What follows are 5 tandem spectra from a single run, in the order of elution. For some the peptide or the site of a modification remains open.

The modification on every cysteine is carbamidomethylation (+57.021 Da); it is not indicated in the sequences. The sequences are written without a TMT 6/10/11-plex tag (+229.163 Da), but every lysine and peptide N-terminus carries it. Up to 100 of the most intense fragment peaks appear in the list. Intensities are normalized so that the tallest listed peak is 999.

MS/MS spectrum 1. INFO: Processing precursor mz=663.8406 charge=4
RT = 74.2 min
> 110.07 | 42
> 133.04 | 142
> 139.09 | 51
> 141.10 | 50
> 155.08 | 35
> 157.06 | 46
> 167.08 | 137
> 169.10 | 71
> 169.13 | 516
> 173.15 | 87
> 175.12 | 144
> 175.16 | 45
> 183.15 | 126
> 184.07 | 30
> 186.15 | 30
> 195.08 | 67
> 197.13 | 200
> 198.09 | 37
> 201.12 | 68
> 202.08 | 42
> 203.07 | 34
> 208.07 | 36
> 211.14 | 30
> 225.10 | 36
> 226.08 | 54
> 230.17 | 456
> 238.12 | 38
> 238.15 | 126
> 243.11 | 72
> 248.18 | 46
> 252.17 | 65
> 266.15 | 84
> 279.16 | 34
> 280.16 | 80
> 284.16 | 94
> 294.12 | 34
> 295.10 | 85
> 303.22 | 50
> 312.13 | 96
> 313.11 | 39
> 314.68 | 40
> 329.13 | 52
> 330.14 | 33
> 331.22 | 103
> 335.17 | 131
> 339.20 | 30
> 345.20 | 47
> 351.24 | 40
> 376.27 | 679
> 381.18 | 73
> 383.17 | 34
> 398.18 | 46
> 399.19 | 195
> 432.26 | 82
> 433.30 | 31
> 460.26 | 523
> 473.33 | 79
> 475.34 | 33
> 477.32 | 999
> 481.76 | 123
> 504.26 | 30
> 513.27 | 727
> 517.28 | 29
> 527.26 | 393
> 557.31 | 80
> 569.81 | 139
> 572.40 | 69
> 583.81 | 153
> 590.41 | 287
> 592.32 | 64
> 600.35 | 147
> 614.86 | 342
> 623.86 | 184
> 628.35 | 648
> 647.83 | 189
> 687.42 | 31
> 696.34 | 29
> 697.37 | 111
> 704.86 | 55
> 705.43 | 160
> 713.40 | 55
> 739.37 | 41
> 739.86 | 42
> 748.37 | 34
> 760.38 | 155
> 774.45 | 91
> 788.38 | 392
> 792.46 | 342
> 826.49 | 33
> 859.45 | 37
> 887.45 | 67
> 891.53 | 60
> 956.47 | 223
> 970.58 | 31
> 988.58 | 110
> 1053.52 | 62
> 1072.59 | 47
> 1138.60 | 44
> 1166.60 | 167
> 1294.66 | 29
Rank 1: TEPACVS[Phospho]PIQNSAPVSDLTK
Match probability: 0.99
Modified residues: phosphorylation on S7; Elemental formula: C105[13C]8H189N26[15N]2O40PS; Bonds covered: 13 of 19; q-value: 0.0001; Species: Homo sapiens; Neutral mass: 2651.333 Da
Explained peaks: {"immonium C(cam)": 133.04, "int PA-CO": 141.10, "int PA": 169.10, "int PV-CO": 169.13, "int PI-CO": 183.15, "int NS-H2O": 184.07, "int PV": 197.13, "int NS": 202.08, "int SD": 203.07, "int PI": 211.14, "tag ion": 230.17, "int QN": 243.11, "int PVS-H2O": 266.15, "int PVS": 284.16, "a1": 303.22, "int QNS-H2O": 312.13, "int PAC": 329.13, "int QNS": 330.14, "b1": 331.22, "int PIQ": 339.20, "y1": 376.27, "int PVSD": 399.19, "a2": 432.26, "b2": 460.26, "y2": 477.32, "b3": 557.31, "y3-H2O": 572.40, "y3": 590.41, "a4": 600.35, "b4": 628.35, "y4-H2O": 687.42, "y4": 705.43, "a5": 760.38, "y5-H2O": 774.45, "b5": 788.38, "y5": 792.46, "a6": 859.45, "b6": 887.45, "y6": 891.53, "b7-H3PO4": 956.47, "y7-H2O": 970.58, "y7": 988.58, "b8-H3PO4": 1053.52, "b9-H3PO4": 1166.60, "b10-H3PO4": 1294.66}

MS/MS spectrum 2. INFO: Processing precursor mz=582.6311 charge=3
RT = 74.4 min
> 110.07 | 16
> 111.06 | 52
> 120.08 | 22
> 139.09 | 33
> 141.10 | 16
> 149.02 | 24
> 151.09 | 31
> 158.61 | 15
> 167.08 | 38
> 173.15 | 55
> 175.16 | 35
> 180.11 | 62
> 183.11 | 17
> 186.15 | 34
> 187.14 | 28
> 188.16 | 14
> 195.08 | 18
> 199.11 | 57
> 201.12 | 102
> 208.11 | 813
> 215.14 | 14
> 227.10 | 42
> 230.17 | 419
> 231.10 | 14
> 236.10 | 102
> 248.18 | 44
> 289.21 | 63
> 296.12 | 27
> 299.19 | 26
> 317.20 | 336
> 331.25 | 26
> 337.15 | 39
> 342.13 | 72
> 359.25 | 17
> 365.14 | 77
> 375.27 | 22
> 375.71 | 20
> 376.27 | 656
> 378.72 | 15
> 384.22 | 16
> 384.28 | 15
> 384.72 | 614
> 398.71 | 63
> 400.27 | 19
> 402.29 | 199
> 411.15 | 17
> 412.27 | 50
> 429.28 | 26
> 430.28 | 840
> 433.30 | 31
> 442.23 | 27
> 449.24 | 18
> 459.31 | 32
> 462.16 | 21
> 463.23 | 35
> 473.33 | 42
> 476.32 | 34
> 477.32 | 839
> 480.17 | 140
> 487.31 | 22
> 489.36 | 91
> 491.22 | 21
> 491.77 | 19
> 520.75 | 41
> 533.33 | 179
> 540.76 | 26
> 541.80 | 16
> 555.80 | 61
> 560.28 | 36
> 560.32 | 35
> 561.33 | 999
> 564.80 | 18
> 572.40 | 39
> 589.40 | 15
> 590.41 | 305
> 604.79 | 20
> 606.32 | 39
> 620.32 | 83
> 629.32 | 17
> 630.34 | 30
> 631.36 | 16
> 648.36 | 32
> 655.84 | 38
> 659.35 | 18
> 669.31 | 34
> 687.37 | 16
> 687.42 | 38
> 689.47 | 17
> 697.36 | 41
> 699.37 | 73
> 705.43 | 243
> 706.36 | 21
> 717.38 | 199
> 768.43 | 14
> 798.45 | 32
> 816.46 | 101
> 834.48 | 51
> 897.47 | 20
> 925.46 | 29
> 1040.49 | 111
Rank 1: SLMSS[Phospho]PEDLTK
Match probability: 0.98
Modified residues: phosphorylation on S5; Elemental formula: C66[13C]8H127N14[15N]2O27PS; Bonds covered: 9 of 10; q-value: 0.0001; Species: Homo sapiens; Neutral mass: 1744.871 Da
Explained peaks: {"int LT-CO": 187.14, "int PE-CO": 199.11, "int LT": 215.14, "int PE": 227.10, "tag ion": 230.17, "a1": 289.21, "b1": 317.20, "int PED": 342.13, "y1-NH3": 359.25, "y1": 376.27, "a2": 402.29, "b2-H2O": 412.27, "b2": 430.28, "y2-H2O": 459.31, "y2": 477.32, "a3": 533.33, "y7-H2O(2+)": 540.76, "b3": 561.33, "y3-H2O": 572.40, "y3": 590.41, "b4-H2O": 630.34, "b4": 648.36, "y4-H2O": 687.42, "y4": 705.43, "b5-H3PO4": 717.38, "y5-H2O": 816.46, "y5": 834.48}

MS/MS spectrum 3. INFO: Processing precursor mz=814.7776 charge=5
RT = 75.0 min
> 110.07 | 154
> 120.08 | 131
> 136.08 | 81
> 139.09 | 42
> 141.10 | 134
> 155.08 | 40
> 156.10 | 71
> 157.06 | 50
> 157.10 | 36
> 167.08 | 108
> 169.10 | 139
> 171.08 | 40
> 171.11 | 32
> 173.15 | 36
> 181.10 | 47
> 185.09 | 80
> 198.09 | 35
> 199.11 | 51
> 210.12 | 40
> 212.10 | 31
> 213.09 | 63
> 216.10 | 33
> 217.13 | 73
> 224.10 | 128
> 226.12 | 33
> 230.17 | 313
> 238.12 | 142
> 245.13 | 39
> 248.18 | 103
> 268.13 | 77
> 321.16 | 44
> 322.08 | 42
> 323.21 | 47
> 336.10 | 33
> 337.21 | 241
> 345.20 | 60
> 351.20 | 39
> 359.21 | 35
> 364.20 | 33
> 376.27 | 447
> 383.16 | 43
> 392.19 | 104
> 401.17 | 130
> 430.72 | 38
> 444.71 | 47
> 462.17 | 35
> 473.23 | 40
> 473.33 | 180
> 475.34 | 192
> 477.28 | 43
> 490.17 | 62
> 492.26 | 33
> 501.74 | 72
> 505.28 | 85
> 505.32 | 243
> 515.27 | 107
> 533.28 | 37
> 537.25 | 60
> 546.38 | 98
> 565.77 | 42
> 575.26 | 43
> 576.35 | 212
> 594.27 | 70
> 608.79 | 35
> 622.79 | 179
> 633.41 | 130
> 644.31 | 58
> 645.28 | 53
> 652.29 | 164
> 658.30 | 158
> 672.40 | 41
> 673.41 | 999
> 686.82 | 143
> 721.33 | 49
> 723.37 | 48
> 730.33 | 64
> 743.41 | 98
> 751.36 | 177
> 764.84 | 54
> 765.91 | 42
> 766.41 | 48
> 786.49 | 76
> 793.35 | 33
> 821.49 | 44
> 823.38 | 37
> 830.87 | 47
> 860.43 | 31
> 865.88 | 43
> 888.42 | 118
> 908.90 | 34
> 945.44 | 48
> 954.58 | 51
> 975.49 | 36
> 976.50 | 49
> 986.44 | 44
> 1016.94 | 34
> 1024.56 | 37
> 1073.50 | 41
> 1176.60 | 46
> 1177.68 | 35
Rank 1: DFCVHGGAGGGAGSSGGSSSQTPSTDPFPGS[Phospho]PAIPAEK
Match probability: 0.35
Alternatives: DFCVHGGAGGGAGS[Phospho]SGGSSSQTPSTDPFPGSPAIPAEK (0.15); DFCVHGGAGGGAGSS[Phospho]GGSSSQTPSTDPFPGSPAIPAEK (0.15); DFCVHGGAGGGAGSSGGSSSQT[Phospho]PSTDPFPGSPAIPAEK (0.10)
Localization is not certain.
Neutral mass: 4068.852 Da
Explained peaks (first sequence): {"immonium H": 110.07, "immonium F": 120.08, "int PA-CO": 141.10, "int PG": 155.08, "int PS-CO": 157.10, "int PS-H2O": 167.08, "int PA": 169.10, "int TP-CO": 171.11, "int TP-H2O": 181.10, "int PS": 185.09, "int SQ-H2O": 198.09, "int TP": 199.11, "int DP": 213.09, "int SQ": 216.10, "int PF-CO": 217.13, "tag ion": 230.17, "int PF": 245.13, "int PGS[Phospho]": 322.08, "int S[Phospho]PA": 336.10, "y4(2+)": 337.21, "b1": 345.20, "y1": 376.27, "int PSTD": 401.17, "b5(2+)": 444.71, "b6(2+)": 473.23, "int PGS[Phospho]PA": 490.17, "b2": 492.26, "b7(2+)": 501.74, "y2": 505.32, "b8(2+)": 537.25, "b9(2+)": 565.77, "y3": 576.35, "b10(2+)": 594.27, "b11(2+)": 622.79, "int PSTDPF": 645.28, "b3": 652.29, "b12(2+)": 658.30, "y4": 673.41, "b13(2+)": 686.82, "b14-H2O(2+)": 721.33, "a4": 723.37, "b14(2+)": 730.33, "b4": 751.36, "b15-H2O(2+)": 764.84, "y5": 786.49, "b16-H2O(2+)": 793.35, "b17(2+)": 830.87, "b5": 888.42, "b19-H2O(2+)": 908.90, "b6": 945.44, "y7": 954.58, "b21-NH3(2+)": 1016.94, "b8": 1073.50, "y10-H3PO4": 1177.68}

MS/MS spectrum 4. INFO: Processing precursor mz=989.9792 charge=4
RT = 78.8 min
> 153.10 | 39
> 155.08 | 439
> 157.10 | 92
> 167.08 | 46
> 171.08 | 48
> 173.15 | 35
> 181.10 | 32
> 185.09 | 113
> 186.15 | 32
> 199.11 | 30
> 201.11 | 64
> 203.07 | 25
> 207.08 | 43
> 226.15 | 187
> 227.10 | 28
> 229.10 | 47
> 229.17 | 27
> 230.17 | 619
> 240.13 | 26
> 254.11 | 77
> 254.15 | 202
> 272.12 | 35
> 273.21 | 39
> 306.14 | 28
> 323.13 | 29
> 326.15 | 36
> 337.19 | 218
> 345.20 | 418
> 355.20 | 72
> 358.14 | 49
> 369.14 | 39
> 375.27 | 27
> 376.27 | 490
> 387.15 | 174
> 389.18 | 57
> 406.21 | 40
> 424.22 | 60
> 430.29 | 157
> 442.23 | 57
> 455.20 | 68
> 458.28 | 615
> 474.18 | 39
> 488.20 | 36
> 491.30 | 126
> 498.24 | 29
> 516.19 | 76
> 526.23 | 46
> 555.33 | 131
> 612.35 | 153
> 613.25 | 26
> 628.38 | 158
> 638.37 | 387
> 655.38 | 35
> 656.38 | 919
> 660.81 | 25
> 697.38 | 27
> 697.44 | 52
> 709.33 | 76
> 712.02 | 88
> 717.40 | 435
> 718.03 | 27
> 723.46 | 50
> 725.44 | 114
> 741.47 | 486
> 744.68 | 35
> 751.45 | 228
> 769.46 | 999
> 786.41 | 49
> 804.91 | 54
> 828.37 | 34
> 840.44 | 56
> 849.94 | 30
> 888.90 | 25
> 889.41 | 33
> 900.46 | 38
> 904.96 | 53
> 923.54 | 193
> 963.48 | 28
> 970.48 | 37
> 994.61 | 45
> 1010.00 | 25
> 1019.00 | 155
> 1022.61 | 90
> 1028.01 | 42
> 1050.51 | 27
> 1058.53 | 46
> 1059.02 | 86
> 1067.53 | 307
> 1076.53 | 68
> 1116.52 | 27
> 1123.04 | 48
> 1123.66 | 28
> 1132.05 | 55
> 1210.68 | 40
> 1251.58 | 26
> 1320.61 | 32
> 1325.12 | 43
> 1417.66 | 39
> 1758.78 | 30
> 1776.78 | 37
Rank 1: DLPTIPGVTSPSSDEPPMEASQSHLRNS[Phospho]PEDK
Match probability: 0.95
Modified residues: phosphorylation on S28; Elemental formula: C159[13C]8H269N42[15N]2O62PS; Bonds covered: 13 of 31; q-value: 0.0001; Species: Homo sapiens; Neutral mass: 3955.888 Da
Explained peaks: {"int PG": 155.08, "int GV": 157.10, "int SP-H2O": 167.08, "int PT-H2O": 181.10, "int SP": 185.09, "int PT": 199.11, "int PM-CO": 201.11, "int SD": 203.07, "int EP": 227.10, "int PM": 229.10, "tag ion": 230.17, "int SPS-H2O": 254.11, "int PGV": 254.15, "int SPS": 272.12, "int PPM": 326.15, "b1": 345.20, "int PGVT": 355.20, "int PME": 358.14, "y1": 376.27, "int PSSD": 387.15, "a2": 430.29, "int PGVTS": 442.23, "int EPPM": 455.20, "b2": 458.28, "y2": 491.30, "int PSSDE": 516.19, "int PPMEA": 526.23, "b3": 555.33, "int PSSDEP": 613.25, "a4": 628.38, "b4-H2O": 638.37, "b4": 656.38, "y10-H3PO4(2+)": 697.38, "y4": 717.40, "a5": 741.47, "y17(3+)": 744.68, "b5-H2O": 751.45, "b5": 769.46, "y5-H3PO4": 786.41, "y12-H3PO4(2+)": 804.91, "y13-H3PO4(2+)": 840.44, "y6-H3PO4": 900.46, "y14-H3PO4(2+)": 904.96, "b7": 923.54, "y15-H3PO4(2+)": 970.48, "a8": 994.61, "y16-H3PO4(2+)": 1019.00, "b8": 1022.61, "y17-H3PO4(2+)": 1067.53, "y17(2+)": 1116.52, "b9": 1123.66, "y18-H3PO4(2+)": 1132.05, "b10": 1210.68, "y22-H3PO4(2+)": 1325.12}

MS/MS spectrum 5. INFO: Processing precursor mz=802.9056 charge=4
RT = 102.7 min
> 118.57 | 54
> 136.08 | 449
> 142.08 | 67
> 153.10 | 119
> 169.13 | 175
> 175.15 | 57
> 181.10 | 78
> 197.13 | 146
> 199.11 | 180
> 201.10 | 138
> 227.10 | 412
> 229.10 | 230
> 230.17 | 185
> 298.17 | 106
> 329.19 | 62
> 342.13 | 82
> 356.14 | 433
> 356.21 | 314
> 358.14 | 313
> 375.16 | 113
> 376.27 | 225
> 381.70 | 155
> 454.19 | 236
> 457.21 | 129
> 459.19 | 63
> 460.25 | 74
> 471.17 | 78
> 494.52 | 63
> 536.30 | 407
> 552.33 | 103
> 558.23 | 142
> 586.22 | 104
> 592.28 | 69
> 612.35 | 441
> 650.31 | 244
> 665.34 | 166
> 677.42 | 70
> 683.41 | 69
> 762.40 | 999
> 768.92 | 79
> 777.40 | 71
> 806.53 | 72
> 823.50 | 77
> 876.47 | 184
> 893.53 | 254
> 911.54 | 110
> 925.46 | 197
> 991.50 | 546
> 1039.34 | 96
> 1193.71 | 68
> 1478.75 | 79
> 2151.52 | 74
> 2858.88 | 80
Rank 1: GS[Phospho]PVLLDPEELAPVTPMEVYPECK
Match probability: 0.90
Modified residues: phosphorylation on S2; Elemental formula: C135[13C]8H229N28[15N]2O46PS2; Bonds covered: 9 of 23; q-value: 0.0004; Species: Homo sapiens; Neutral mass: 3207.593 Da
Explained peaks: {"immonium Y": 136.08, "int PV-CO": 169.13, "int TP-H2O": 181.10, "int PV": 197.13, "int TP": 199.11, "int PM-CO": 201.10, "int PE": 227.10, "int PM": 229.10, "tag ion": 230.17, "int PVT": 298.17, "int DPE": 342.13, "int PEE": 356.14, "b2-H3PO4": 356.21, "int PME": 358.14, "y1": 376.27, "y4(2+)": 381.70, "b2": 454.19, "int PMEV": 457.21, "int TPME": 459.19, "int DPEE": 471.17, "y2": 536.30, "b4-H3PO4": 552.33, "b4": 650.31, "y3": 665.34, "y4": 762.40, "b6": 876.47, "b7-H3PO4": 893.53, "y5": 925.46, "b7": 991.50}

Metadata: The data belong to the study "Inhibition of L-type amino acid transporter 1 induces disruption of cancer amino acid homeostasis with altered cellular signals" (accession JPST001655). Species sampled: Homo sapiens. Phosphoproteomics of three human biliary tract cancer cell lines treated briefly with the LAT1 inhibitor JPH203 versus untreated controls. Cells were treated for 15 or 30 minutes to find immediate phosphorylation signaling changes. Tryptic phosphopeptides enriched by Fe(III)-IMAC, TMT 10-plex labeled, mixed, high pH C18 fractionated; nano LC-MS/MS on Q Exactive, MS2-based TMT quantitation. Experimental condition: material: biliary tract cancer cells; strain: KKU-100; time: 15 min; extract: Fe(III)-IMAC phosphopeptide enrichment. Proteins were cut into peptides with trypsin. Instrument: Q Exactive.